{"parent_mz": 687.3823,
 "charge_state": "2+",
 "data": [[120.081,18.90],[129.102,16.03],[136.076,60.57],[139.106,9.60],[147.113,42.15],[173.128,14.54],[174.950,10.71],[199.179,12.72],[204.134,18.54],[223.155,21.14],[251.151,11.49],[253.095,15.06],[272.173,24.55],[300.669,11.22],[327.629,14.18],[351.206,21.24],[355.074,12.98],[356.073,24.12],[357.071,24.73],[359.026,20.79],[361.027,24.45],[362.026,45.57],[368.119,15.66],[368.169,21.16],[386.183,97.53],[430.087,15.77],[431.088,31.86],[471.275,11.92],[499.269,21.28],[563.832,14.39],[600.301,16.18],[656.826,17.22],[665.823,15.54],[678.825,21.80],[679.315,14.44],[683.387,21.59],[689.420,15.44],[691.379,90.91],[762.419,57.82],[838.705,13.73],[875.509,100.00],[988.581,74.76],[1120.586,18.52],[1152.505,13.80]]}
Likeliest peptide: FTHILAPATAFGK
Estimated confidence: near certain, 99%
PTMs: none; Monoisotopic mass: 1372.7503 Da; Precursor error: -0.2 ppm; Share of listed intensity explained: 54%; Backbone bonds with an ion: 7 of 12
Peaks accounted for: 120.08 = Imm-F; 129.10 = y1-H2O; 147.11 = y1; 204.13 = y2; 223.16 = internal HI-CO; 251.15 = internal HI; 351.21 = y3; 368.17 = b3-H2O; 386.18 = b3; 471.28 = a4; 499.27 = b4; 683.39 = b6; 691.38 = y7; 762.42 = y8; 875.51 = y9; 988.58 = y10

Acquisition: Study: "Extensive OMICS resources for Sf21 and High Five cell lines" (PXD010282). Species listed for the study: Spodoptera frugiperda and Trichoplusia ni. Conditions of this sample: strain: High Five; material: cells; extract: tryptic peptides, high pH reversed-phase prefractionated; method: MaxQuant Andromeda peak list, HCD FTMS. Proteins were digested with trypsin. Note that fragments of known charge are reported as if singly charged.